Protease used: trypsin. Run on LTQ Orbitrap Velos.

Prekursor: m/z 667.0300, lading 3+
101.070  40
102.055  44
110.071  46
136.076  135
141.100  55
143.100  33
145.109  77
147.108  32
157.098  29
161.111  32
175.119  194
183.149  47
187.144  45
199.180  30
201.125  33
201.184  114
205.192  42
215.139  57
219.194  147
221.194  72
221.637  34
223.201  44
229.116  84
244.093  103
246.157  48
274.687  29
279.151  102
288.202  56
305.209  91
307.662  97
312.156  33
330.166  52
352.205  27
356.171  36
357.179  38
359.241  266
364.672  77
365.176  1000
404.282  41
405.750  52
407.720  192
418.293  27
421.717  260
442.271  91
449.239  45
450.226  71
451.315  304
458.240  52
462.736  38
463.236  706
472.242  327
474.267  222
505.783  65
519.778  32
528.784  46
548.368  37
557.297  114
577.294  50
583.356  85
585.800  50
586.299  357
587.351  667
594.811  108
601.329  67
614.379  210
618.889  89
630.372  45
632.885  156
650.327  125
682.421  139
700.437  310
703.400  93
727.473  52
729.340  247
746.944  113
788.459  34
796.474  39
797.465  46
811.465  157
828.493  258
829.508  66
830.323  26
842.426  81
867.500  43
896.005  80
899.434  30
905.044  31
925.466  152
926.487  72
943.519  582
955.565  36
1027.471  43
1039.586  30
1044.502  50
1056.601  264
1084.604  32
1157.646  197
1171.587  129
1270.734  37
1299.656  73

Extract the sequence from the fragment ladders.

Precursor (3+) at m/z 667.0300: neutral mass 1998.068 Da.

For the y series, read from the C-terminus and start from water plus a proton (19.018):
y1 175.119: +156.101 = R
y2 246.157: +71.038 = A
y3 359.241: +113.084 = L/I
y4 474.267: +115.026 = D
y5 587.351: +113.084 = L/I
y6 700.437: +113.086 = L/I
y7 828.493: +128.056 = Q
y8 943.519: +115.026 = D
y9 1056.601: +113.082 = L/I
y10 1157.646: +101.045 = T
y11 1270.734: +113.088 = L/I
The last y ion falls 728.34 short of MH+, which corresponds to a gap that this step does not resolve

For the b series, read from the N-terminus and start from a proton (1.007):
b1 442.271: +441.264 = H with the terminal +304.21
b2 557.297: +115.026 = D
b4 729.340: +172.043 = a gap that could be D + G
b5 842.426: +113.086 = L/I
b? 1171.587: +329.161 = a gap that this step does not resolve
b? 1299.656: +128.069 = Q

Result: [iTRAQ8plex]-HD<172.043>LTLDQLLDLAR, incomplete where a mass is shown. Leu and Ile weigh the same, so both are written L.

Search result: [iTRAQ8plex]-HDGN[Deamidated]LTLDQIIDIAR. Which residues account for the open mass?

Gap 172.043 -> GN[Deamidated] (172.048)
The peptide's calculated mass is 1998.069 Da.

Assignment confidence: 99%
Interpreted peaks: 365.176 -> b4++; 463.236 -> b6-H2O++; 587.351 -> y5; 943.519 -> y8; 586.299 -> b8++; 472.242 -> b6++; 700.437 -> y6; 359.241 -> y3; 1056.601 -> y9; 421.717 -> b5++; 828.493 -> y7; 729.340 -> b4; 474.267 -> y4; 1157.646 -> y10; 175.119 -> y1; 811.465 -> y7-NH3; 925.466 -> b6-H2O; 682.421 -> y6-H2O; 1171.587 -> b8; 650.327 -> b9++; 557.297 -> b2; 244.093 -> DQ internal; 279.151 -> b2++; 307.662 -> b3++; 442.271 -> b1; 229.116 -> N[Deamidated]L internal; 842.426 -> b5; 1299.656 -> b9; 926.487 -> y8-NH3; 215.139 -> LT internal; 330.166 -> N[Deamidated]LT internal; 405.750 -> y7-H2O++; 577.294 -> b8-H2O++; 246.157 -> y2; 528.784 -> b7++; 110.071 -> Imm-H; 187.144 -> LT-CO internal; 101.070 -> Imm-Q; 357.179 -> LDQ internal; 1270.734 -> y11; 356.171 -> b4-H2O++; 221.637 -> b1++; 201.125 -> N[Deamidated]L-CO internal; 312.156 -> N[Deamidated]LT-H2O internal; 519.778 -> b7-H2O++; 1039.586 -> y9-NH3